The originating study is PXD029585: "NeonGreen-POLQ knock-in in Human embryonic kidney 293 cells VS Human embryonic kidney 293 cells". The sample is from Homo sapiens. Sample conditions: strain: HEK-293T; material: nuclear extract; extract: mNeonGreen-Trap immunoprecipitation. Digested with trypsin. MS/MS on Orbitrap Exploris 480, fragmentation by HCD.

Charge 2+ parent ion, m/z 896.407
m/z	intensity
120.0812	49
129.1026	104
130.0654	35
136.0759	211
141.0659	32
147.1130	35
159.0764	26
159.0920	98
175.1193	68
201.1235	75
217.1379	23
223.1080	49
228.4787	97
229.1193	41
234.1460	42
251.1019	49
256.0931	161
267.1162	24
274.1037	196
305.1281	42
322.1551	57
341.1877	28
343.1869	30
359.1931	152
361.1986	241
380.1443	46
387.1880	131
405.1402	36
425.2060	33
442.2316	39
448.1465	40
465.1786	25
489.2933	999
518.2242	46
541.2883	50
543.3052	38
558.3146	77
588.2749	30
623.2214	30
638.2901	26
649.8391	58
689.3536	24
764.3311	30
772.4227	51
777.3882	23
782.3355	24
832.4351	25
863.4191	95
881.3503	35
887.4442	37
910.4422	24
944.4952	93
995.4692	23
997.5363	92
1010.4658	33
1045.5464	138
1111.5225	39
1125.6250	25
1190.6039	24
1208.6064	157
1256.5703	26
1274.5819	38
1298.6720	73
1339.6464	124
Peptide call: GTDIMYTGTLDC(+31.99)WRK
Certainty: tentative
Runners-up: GTDIMYTGTLDCW(+31.99)RK (tentative)
Taxon: Homo sapiens; Observed mass: 1790.799 Da
Assignments (best match):
120.0812	49	unassigned
129.1026	104	y1-18
130.0654	35	unassigned
136.0759	211	imm Y
141.0659	32	b2-18
147.1130	35	y1
159.0764	26	b2
159.0920	98	imm W
175.1193	68	unassigned
201.1235	75	DI-28 internal
217.1379	23	unassigned
223.1080	49	unassigned
228.4787	97	unassigned
229.1193	41	DI internal
234.1460	42	unassigned
251.1019	49	unassigned
256.0931	161	b3-18
267.1162	24	unassigned
274.1037	196	b3
305.1281	42	unassigned
322.1551	57	unassigned
341.1877	28	unassigned
343.1869	30	WR internal
359.1931	152	a4
361.1986	241	unassigned
380.1443	46	unassigned
387.1880	131	b4
405.1402	36	unassigned
425.2060	33	unassigned
442.2316	39	unassigned
448.1465	40	unassigned
465.1786	25	unassigned
489.2933	999	y3
518.2242	46	b5
541.2883	50	unassigned
543.3052	38	unassigned
558.3146	77	unassigned
588.2749	30	unassigned
623.2214	30	unassigned
638.2901	26	unassigned
649.8391	58	unassigned
689.3536	24	unassigned
764.3311	30	b7-18
772.4227	51	unassigned
777.3882	23	unassigned
782.3355	24	b7
832.4351	25	unassigned
863.4191	95	unassigned
881.3503	35	unassigned
887.4442	37	unassigned
910.4422	24	unassigned
944.4952	93	unassigned
995.4692	23	unassigned
997.5363	92	unassigned
1010.4658	33	y8
1045.5464	138	unassigned
1111.5225	39	y9
1125.6250	25	unassigned
1190.6039	24	unassigned
1208.6064	157	unassigned
1256.5703	26	y10-18
1274.5819	38	y10
1298.6720	73	unassigned
1339.6464	124	unassigned